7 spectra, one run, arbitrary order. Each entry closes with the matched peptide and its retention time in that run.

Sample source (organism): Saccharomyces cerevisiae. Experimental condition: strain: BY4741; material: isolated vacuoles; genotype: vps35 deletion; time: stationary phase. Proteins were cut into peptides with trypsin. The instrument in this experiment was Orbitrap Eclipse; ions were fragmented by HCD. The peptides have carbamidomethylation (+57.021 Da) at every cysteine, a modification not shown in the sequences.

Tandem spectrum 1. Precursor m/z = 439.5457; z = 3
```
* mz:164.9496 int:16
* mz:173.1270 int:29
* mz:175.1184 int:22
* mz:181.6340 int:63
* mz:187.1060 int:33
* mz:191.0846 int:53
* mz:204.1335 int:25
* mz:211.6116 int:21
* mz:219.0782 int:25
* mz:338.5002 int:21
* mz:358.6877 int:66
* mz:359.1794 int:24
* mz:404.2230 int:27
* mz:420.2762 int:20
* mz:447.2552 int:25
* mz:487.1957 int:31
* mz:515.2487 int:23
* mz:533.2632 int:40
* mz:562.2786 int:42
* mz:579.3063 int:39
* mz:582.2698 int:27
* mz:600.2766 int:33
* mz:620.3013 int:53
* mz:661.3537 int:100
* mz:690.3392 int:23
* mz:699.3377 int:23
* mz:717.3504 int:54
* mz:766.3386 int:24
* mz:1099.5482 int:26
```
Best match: M[+15.9949]THTLPSEQTR
P(correct): 99%
Annotation: 175.1184 y_1, 404.2230 y_3, 533.2632 y_4, 620.3013 y_5, 717.3504 y_6, 359.1794 y_6²⁺, 487.1957 b_4, 600.2766 b_5, 515.2487 y_4-H2O, 699.3377 y_6-H2O, 582.2698 b_5-H2O
Eluted at 11.3 min

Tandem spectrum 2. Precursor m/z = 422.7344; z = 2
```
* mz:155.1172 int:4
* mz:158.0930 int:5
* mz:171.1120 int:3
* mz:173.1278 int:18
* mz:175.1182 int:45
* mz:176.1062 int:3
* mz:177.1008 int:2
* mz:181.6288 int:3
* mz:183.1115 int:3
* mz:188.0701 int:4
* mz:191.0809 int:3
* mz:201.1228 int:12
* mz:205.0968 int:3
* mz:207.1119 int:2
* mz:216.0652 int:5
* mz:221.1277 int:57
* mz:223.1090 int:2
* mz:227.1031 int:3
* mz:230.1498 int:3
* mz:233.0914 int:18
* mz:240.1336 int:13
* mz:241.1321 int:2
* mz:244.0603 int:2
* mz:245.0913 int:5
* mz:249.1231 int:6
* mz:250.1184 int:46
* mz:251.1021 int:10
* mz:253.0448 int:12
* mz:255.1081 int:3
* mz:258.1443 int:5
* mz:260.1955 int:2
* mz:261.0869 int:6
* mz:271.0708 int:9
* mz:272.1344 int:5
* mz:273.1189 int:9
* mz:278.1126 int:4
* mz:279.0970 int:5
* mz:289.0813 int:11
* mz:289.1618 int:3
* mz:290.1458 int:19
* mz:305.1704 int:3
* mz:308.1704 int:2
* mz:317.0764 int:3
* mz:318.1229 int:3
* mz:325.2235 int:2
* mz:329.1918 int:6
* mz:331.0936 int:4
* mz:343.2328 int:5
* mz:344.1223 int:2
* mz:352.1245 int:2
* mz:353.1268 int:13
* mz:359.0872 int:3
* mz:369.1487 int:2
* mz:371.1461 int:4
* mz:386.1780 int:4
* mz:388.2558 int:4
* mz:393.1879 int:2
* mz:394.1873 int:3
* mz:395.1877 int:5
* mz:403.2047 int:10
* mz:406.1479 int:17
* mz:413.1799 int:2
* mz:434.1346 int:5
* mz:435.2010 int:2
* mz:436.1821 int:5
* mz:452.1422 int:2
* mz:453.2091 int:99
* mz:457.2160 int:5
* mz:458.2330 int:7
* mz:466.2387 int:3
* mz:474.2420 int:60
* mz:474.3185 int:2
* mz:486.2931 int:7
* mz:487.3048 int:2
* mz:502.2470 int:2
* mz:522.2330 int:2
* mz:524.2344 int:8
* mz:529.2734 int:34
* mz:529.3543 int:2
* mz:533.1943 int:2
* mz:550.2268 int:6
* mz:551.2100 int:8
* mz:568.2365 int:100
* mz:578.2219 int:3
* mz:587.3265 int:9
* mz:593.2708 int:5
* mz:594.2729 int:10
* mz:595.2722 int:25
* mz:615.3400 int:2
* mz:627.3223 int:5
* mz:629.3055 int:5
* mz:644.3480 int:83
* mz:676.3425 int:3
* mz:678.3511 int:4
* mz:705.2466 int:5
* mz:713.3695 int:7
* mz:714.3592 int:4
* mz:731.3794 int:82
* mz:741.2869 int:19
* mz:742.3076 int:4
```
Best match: LSGIANNR
P(correct): 99%
Annotation: 175.1182 y_1, 289.1618 y_2, 403.2047 y_3, 474.2420 y_4, 587.3265 y_5, 644.3480 y_6, 731.3794 y_7, 201.1228 b_2, 258.1443 b_3, 158.0930 y_1-NH3, 272.1344 y_2-NH3, 386.1780 y_3-NH3, 457.2160 y_4-NH3, 627.3223 y_6-NH3, 713.3695 y_7-H2O, 714.3592 y_7-NH3, 183.1115 b_2-H2O, 240.1336 b_3-H2O, 173.1278 a_2, 230.1498 a_3
Eluted at 9.4 min

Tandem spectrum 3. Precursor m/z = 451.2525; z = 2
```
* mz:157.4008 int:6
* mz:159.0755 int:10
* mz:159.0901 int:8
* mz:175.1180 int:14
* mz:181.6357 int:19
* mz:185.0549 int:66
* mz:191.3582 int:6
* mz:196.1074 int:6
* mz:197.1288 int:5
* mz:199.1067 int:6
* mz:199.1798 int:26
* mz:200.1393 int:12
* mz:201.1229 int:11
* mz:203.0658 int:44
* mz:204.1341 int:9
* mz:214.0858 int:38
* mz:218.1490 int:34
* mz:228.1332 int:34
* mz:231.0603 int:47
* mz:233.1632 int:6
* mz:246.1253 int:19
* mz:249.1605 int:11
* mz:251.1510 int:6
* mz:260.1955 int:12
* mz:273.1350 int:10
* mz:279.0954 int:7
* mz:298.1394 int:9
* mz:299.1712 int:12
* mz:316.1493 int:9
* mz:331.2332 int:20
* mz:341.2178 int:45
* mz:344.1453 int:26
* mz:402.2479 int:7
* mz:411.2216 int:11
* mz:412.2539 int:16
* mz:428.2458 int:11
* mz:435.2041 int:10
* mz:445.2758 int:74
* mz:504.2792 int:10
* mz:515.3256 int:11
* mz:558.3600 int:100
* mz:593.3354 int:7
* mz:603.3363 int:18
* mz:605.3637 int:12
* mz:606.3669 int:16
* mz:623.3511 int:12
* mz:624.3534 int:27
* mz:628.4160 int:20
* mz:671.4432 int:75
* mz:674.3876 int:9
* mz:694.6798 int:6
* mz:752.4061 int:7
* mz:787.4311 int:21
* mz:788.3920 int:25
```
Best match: DDLINLAK
P(correct): 99%
Annotation: 218.1490 y_2, 331.2332 y_3, 445.2758 y_4, 558.3600 y_5, 671.4432 y_6, 231.0603 b_2, 344.1453 b_3, 200.1393 y_2-H2O, 201.1229 y_2-NH3, 428.2458 y_4-NH3, 203.0658 a_2, 316.1493 a_3, 228.1332 internal IN, 299.1712 internal NLA, 341.2178 internal LIN, 412.2539 internal INLA
Eluted at 36.1 min

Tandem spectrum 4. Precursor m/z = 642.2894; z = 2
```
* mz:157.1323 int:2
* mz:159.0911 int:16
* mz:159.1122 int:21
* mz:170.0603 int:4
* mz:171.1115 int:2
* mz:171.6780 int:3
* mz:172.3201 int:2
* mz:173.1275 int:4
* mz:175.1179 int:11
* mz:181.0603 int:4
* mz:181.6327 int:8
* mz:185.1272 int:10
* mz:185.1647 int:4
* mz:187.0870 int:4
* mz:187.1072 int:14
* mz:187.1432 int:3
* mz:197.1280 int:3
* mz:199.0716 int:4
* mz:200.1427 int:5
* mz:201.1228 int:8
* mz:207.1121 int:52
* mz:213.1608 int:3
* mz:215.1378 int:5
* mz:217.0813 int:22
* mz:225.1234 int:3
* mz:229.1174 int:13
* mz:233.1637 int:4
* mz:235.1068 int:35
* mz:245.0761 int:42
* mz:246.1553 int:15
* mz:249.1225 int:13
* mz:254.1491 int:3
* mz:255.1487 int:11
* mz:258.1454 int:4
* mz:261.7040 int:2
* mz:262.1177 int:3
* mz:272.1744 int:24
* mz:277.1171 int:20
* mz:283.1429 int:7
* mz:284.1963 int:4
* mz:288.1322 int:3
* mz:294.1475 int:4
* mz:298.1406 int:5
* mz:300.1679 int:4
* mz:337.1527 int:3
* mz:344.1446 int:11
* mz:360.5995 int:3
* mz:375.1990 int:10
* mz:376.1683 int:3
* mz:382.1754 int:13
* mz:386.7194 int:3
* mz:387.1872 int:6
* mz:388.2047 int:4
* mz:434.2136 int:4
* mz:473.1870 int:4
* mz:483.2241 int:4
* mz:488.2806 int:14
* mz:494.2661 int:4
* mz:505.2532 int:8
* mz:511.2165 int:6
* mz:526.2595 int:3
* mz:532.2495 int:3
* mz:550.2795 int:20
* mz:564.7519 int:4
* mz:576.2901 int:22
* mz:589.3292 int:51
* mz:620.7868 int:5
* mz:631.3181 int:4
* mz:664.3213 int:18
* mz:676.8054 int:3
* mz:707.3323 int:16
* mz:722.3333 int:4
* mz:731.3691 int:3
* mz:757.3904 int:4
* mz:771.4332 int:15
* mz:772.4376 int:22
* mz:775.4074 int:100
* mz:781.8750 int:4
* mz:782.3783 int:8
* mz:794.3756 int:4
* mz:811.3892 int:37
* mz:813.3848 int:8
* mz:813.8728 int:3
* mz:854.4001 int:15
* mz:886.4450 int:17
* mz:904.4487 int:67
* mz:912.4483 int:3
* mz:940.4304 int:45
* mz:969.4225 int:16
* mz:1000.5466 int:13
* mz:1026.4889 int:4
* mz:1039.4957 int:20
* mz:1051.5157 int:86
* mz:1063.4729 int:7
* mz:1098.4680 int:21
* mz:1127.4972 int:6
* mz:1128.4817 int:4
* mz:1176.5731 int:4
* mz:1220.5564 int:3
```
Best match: DEVEFNPFMR
P(correct): 99%
Annotation: 175.1179 y_1, 550.2795 y_4, 664.3213 y_5, 811.3892 y_6, 940.4304 y_7, 1039.4957 y_8, 245.0761 b_2, 344.1446 b_3, 473.1870 b_4, 217.0813 a_2
Eluted at 52.4 min

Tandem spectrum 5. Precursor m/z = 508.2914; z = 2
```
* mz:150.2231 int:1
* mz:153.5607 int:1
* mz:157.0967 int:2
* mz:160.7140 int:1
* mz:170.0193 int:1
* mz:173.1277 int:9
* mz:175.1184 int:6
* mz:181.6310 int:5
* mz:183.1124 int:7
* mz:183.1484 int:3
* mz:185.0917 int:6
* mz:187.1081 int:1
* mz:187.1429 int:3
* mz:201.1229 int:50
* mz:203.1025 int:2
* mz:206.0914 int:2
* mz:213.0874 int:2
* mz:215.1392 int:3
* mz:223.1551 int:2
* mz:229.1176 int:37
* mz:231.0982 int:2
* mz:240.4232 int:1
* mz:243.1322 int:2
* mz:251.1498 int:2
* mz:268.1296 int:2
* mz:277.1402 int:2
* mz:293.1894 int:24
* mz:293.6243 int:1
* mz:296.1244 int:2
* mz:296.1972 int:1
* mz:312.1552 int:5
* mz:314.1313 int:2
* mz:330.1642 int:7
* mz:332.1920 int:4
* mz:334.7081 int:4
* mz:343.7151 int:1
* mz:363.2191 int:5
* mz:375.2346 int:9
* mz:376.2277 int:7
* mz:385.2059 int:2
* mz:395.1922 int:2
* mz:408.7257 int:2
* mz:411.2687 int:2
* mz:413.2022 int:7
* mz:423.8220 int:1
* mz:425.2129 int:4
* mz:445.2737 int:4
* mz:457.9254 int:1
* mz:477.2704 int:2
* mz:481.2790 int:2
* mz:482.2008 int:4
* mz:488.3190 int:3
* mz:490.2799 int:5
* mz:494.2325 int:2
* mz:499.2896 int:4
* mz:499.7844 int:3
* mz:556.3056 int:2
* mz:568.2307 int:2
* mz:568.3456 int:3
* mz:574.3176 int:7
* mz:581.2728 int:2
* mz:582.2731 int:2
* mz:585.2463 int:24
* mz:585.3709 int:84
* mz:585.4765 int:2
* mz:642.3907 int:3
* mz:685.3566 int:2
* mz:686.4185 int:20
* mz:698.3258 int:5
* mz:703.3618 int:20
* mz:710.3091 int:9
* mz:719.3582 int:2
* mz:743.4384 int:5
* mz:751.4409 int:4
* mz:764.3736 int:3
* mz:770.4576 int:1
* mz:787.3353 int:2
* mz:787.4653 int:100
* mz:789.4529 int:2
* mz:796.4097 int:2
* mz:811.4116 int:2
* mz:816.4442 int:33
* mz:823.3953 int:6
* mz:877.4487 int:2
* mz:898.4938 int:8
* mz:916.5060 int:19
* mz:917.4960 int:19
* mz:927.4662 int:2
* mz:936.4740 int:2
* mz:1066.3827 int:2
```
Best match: VETTPISIR
P(correct): 99%
Annotation: 175.1184 y_1, 375.2346 y_3, 488.3190 y_4, 585.3709 y_5, 293.1894 y_5²⁺, 686.4185 y_6, 343.7151 y_6²⁺, 787.4653 y_7, 916.5060 y_8, 229.1176 b_2, 330.1642 b_3, 568.3456 y_5-NH3, 334.7081 y_6-H2O²⁺, 898.4938 y_8-H2O, 312.1552 b_3-H2O, 413.2022 b_4-H2O, 201.1229 a_2, 499.2896 prec-H2O²⁺, 185.0917 internal TT-H2O, 203.1025 internal TT, 213.0874 internal ET-H2O, 231.0982 internal ET
Probable co-eluting peptide: VTLEELNAK, 2+, precursor 508.78. Ions: 332.1920 y_3, 445.2737 y_4, 574.3176 y_5, 703.3618 y_6, 816.4442 y_7, 917.4960 y_8
Eluted at 25.8 min

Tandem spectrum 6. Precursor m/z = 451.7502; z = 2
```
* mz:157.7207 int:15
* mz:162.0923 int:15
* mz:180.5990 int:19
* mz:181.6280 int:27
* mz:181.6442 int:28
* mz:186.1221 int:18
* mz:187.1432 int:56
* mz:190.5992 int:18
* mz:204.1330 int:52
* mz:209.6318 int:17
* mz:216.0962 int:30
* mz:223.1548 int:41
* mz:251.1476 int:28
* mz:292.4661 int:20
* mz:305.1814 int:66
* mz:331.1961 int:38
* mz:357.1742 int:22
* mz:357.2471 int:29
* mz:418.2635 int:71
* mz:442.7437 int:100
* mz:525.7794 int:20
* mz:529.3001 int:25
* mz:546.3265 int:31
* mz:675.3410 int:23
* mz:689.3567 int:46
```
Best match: QDLQLTGK
P(correct): 98%
Annotation: 204.1330 y_2, 305.1814 y_3, 418.2635 y_4, 546.3265 y_5, 357.1742 b_3, 186.1221 y_2-H2O, 529.3001 y_5-NH3, 216.0962 a_2, 442.7437 prec-H2O²⁺
Eluted at 15.5 min

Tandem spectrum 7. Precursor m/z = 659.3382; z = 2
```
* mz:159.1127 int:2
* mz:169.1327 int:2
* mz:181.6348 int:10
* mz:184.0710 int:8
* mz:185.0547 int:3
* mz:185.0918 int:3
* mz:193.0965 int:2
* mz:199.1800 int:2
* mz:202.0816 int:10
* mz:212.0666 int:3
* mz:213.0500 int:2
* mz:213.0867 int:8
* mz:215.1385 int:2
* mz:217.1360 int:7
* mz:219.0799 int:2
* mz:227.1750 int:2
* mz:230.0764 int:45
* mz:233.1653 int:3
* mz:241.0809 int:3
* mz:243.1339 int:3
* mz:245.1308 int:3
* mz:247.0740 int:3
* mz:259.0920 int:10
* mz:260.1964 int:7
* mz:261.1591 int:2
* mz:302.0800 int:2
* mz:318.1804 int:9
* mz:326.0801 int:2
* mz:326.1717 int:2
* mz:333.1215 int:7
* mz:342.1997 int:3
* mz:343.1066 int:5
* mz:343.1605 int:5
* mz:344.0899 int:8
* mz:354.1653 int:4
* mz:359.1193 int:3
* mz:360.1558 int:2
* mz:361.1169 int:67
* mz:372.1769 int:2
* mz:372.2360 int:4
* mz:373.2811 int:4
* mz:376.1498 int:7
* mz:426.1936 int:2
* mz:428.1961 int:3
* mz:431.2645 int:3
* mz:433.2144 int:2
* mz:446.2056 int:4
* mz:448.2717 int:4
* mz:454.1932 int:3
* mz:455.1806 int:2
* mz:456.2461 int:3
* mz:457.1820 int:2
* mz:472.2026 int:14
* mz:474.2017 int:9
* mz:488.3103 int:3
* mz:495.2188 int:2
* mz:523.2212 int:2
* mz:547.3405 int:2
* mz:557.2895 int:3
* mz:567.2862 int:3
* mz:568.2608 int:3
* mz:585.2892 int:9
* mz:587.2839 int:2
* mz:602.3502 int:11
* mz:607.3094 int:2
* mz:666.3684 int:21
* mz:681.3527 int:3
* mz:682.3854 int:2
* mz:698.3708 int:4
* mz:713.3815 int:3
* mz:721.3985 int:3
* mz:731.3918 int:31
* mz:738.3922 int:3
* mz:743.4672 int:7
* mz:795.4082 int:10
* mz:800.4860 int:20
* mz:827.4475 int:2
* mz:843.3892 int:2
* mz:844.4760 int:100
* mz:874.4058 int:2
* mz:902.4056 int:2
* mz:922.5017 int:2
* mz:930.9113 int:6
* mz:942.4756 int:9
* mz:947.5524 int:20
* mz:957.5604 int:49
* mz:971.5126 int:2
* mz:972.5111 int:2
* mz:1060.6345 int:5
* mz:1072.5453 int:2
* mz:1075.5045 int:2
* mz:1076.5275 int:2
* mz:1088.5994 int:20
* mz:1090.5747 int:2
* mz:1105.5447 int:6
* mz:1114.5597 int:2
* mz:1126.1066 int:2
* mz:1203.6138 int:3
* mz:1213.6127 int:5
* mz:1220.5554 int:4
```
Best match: NDMILENDIIK
P(correct): 99%
Annotation: 260.1964 y_2, 373.2811 y_3, 488.3103 y_4, 602.3502 y_5, 731.3918 y_6, 844.4760 y_7, 957.5604 y_8, 1088.5994 y_9, 230.0764 b_2, 361.1169 b_3, 474.2017 b_4, 587.2839 b_5, 713.3815 y_6-H2O, 827.4475 y_7-NH3, 212.0666 b_2-H2O, 213.0500 b_2-NH3, 343.1066 b_3-H2O, 344.0899 b_3-NH3, 202.0816 a_2, 333.1215 a_3, 446.2056 a_4, 199.1800 internal IL-CO, 215.1385 internal LE-CO, 217.1360 internal MI-CO, 219.0799 internal DM-CO, 227.1750 internal IL, 243.1339 internal LE, 245.1308 internal MI, 247.0740 internal DM, 342.1997 internal DII, 343.1605 internal NDI, 359.1193 internal END, 360.1558 internal DMI, 456.2461 internal NDII, 472.2026 internal LEND
Probable co-eluting peptide: EEIFGPVVTVTK, 2+, precursor 659.86. Ions: 259.0920 b_2, 372.1769 b_3, 547.3405 y_5, 743.4672 y_7, 800.4860 y_8, 947.5524 y_9, 1060.6345 y_10
Eluted at 45.0 min